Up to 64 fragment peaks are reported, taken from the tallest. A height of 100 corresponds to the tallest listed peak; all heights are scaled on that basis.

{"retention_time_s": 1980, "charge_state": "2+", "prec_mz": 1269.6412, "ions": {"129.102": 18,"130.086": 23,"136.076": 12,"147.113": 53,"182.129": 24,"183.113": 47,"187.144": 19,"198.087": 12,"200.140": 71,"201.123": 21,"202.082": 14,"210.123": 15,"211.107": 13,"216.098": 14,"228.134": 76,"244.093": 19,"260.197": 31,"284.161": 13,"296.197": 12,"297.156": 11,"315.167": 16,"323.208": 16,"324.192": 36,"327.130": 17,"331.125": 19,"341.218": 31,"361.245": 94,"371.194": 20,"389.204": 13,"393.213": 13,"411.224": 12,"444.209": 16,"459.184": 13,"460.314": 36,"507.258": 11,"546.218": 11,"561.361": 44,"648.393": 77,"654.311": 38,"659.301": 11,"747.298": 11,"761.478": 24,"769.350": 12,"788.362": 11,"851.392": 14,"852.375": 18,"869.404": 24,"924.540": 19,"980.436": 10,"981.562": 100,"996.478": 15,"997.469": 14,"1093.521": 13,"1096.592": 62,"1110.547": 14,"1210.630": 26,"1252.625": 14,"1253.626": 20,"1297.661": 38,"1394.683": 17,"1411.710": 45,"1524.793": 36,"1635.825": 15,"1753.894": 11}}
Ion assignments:
y1 +K 147.113
y2 +I 260.197
y3 +T 361.245
y4 +V 460.314
y5 +T 561.361
y6 +S 648.393
y7 +L 761.478
y8 +Y 924.540
y9 +G 981.562
y10 +N[Deamidated] 1096.592
y11 +N 1210.630
y12 +S 1297.661
y13 +N 1411.710
y14 +L 1524.793
y16 +TQ 1753.894
b2 +QV 228.134
b3 +L 341.218
y1-H2O 129.102
y1-NH3 130.086
y13-NH3 1394.683
y15-NH3 1635.825
b2-H2O 210.123
b2-NH3 211.107
b3-H2O 323.208
b3-NH3 324.192
b4-NH3 411.224
b6-NH3 654.311
b8-NH3 869.404
b9-H2O 996.478
b10-NH3 1110.547
a2 200.140
int. LS-H2O 183.113
int. NT-H2O 198.087
int. LS 201.123
int. SN 202.082
int. NT 216.098
int. NE 244.093
int. LSN-H2O 297.156
int. LSN 315.167
int. SNE 331.125
int. STVT 389.204
int. LSNE 444.209
int. NENT 459.184
imm Y 136.076
Potential peptides:
#1 QVLSNENTQLNSNN[Deamidated]GYLSTVTIK (prob. 98%)
Explained intensity: 82% | Bonds covered: 17 of 22 | Organism: Bos taurus | Precursor neutral mass: 2537.268 Da

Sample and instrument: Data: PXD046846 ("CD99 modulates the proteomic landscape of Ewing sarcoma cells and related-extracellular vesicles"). organism=Homo sapiens. The sample: strain: TC-71; material: extracellular vesicles from cell culture medium; health: Ewing sarcoma; medium: IMDM with 10% vesicle-depleted fetal bovine serum; time: 24 h conditioning; extract: RIPA lysate, tryptic digest. The proteins were cleaved with trypsin. The mass spectrometer used for acquisition was Q Exactive.